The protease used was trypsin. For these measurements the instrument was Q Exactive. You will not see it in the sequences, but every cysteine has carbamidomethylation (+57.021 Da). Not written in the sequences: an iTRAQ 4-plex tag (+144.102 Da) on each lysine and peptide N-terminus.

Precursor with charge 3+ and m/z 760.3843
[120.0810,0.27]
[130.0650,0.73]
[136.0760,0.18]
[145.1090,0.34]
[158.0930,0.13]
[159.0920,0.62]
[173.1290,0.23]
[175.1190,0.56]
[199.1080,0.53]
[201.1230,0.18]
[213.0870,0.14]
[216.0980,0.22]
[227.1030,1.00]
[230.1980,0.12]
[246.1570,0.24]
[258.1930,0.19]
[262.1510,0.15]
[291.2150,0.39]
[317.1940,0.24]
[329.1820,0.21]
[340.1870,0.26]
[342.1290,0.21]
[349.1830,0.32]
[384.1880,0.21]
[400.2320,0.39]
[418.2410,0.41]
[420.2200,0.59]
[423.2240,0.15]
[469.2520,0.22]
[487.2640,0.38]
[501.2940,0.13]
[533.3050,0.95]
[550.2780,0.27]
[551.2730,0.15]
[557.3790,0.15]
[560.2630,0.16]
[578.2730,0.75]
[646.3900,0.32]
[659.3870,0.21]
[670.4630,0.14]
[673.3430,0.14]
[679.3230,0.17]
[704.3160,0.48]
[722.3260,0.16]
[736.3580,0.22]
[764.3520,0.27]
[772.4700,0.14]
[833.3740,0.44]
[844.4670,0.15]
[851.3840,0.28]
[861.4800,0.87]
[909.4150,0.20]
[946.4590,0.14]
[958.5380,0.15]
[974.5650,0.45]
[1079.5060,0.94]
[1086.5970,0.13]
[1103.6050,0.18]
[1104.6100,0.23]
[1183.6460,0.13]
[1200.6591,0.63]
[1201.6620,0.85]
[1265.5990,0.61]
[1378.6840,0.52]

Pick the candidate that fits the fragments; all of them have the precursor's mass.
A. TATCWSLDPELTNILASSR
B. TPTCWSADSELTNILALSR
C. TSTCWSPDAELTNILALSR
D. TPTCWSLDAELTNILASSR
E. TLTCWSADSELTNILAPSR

A, namely TATCWSLDPELTNILASSR.

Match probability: 99%
Explained peaks: 145.1090 (cleaved tag); 158.0930 (y1-17); 159.0920 (immonium W); 173.1290 (SL-28 internal); 175.1190 (y1); 199.1080 (PE-28 internal); 201.1230 (SL internal); 213.0870 (DP internal); 216.0980 (TN internal); 227.1030 (PE internal); 246.1570 (b1); 262.1510 (y2); 317.1940 (b2); 329.1820 (LTN internal); 340.1870 (PEL internal); 342.1290 (DPE internal); 349.1830 (y3); 400.2320 (b3-18); 418.2410 (b3); 420.2200 (y4); 533.3050 (y5); 550.2780 (a4); 560.2630 (b4-18); 578.2730 (b4); 646.3900 (y6); 736.3580 (a5); 764.3520 (b5); 833.3740 (b6-18); 851.3840 (b6); 861.4800 (y8); 946.4590 (b7-18); 974.5650 (y9); 1103.6050 (y10); 1104.6100 (y10 13C); 1200.6591 (y11); 1201.6620 (y11 13C)